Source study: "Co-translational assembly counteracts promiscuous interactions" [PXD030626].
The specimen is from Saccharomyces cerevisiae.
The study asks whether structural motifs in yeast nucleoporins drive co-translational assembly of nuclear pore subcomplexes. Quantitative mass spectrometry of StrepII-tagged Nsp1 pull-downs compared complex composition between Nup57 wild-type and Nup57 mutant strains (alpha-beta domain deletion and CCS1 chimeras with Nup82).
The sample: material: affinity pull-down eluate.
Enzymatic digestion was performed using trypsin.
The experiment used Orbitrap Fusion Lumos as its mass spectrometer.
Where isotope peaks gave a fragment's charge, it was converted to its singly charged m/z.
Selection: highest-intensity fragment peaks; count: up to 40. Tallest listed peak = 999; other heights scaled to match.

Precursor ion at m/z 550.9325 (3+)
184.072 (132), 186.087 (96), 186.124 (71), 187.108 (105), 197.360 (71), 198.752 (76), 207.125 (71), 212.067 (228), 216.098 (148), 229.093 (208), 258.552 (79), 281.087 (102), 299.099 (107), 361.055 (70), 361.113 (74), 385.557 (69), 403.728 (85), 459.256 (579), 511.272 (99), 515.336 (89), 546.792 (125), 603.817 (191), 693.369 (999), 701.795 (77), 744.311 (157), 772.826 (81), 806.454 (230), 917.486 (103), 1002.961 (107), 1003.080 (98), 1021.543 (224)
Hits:
1. NNSENASQLPHPSQK (confidence 0.99)
Elemental formula: C67H107N23O26
Calculated monoisotopic mass: 1649.7758 Da
Precursor mass error: -0.1 ppm
Intensity explained: 69%
Cleavages seen: 7 of 14
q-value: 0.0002
Protein: Mitochondrial protein import protein ZIM17 (ZIM17, P42844)
Neutral mass: 1649.776 Da
Fragment matches:
184.072 132 unassigned
186.087 96 int. NA
186.124 71 unassigned
187.108 105 unassigned
197.360 71 unassigned
198.752 76 unassigned
207.125 71 unassigned
212.067 228 b_2-NH3
216.098 148 int. SQ
229.093 208 b_2
258.552 79 unassigned
281.087 102 unassigned
299.099 107 b_3-NH3
361.055 70 unassigned
361.113 74 unassigned
385.557 69 unassigned
403.728 85 y_7++
459.256 579 y_4
511.272 99 y_9++
515.336 89 unassigned
546.792 125 y_10++
603.817 191 y_11++
693.369 999 y_6
701.795 77 unassigned
744.311 157 unassigned
772.826 81 unassigned
806.454 230 y_7
917.486 103 y_8-NH3
1002.961 107 unassigned
1003.080 98 unassigned
1021.543 224 y_9